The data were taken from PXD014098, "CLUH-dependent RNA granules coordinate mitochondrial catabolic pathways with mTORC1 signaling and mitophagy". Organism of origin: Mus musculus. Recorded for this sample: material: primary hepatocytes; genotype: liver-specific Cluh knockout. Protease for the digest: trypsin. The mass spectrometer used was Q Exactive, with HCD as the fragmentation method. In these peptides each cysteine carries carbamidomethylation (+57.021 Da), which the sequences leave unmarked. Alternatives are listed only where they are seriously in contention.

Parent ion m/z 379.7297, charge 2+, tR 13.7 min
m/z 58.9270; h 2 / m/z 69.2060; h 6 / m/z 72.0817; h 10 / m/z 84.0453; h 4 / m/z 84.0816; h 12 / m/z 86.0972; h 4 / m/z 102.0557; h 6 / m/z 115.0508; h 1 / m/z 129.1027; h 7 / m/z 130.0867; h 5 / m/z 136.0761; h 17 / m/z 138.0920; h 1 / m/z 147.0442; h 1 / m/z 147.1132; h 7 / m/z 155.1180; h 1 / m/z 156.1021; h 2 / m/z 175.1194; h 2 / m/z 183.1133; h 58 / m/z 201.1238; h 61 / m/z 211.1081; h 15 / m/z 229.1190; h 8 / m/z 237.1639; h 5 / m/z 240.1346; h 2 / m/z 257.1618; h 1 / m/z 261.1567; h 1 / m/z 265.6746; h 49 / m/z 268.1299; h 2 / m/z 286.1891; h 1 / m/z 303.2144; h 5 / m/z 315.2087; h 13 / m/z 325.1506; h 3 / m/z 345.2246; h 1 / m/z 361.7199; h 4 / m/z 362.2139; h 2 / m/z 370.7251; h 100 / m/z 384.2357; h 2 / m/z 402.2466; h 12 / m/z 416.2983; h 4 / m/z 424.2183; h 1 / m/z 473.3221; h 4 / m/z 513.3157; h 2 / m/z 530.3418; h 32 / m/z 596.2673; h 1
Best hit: EVGGLRK (0.99)
Backbone bonds with an ion: 6 of 6; Source protein: Zinc transporter SLC39A7 (Slc39a7, Q31125); Species: Mus musculus
Interpreted peaks: 72.0817 -> V immonium, 84.0453 -> E-H2O immonium, 84.0816 -> K-NH3 immonium, 86.0972 -> L/I immonium, 102.0557 -> a(1), 115.0508 -> internal GG, 129.1027 -> y(1)-H2O, 130.0867 -> y(1)-NH3, 147.1132 -> y(1), 201.1238 -> a(2), 211.1081 -> b(2)-H2O, 229.1190 -> b(2), 237.1639 -> y(4)++, 257.1618 -> y(5)-NH3++, 265.6746 -> y(5)++, 268.1299 -> b(3)-H2O, 286.1891 -> y(2)-NH3, 303.2144 -> y(2), 315.2087 -> y(6)++, 325.1506 -> b(4)-H2O, 370.7251 -> p-H2O++, 384.2357 -> internal GGLR, 416.2983 -> y(3), 473.3221 -> y(4), 513.3157 -> y(5)-NH3, 530.3418 -> y(5)